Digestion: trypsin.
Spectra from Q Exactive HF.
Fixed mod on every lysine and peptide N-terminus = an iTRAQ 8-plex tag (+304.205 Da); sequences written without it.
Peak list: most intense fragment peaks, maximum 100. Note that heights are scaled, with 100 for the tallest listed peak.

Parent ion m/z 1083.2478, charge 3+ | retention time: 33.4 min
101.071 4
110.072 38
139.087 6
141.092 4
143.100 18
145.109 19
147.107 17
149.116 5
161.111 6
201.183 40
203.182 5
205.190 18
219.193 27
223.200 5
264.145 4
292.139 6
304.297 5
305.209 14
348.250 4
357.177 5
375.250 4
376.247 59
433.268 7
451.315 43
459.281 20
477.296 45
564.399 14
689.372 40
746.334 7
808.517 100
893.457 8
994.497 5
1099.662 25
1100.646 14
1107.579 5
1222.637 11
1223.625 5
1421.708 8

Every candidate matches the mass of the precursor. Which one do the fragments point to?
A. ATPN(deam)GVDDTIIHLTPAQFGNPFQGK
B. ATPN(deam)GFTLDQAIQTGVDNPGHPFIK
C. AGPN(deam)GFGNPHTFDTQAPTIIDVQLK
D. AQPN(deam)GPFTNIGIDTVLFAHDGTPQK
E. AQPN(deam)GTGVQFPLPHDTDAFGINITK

Answer B: ATPN(deam)GFTLDQAIQTGVDNPGHPFIK.

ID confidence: 98%
Peak assignments:
  101.071 Q immonium
  110.072 H immonium
  292.139 PGH internal
  305.209 whole tag
  348.250 a1
  376.247 b1
  451.315 y1
  459.281 b2-H2O
  477.296 b2
  564.399 y2
  689.372 b4
  808.517 y4
  893.457 b6
  994.497 b7
  1099.662 y7
  1107.579 b8
  1222.637 b9
  1421.708 b11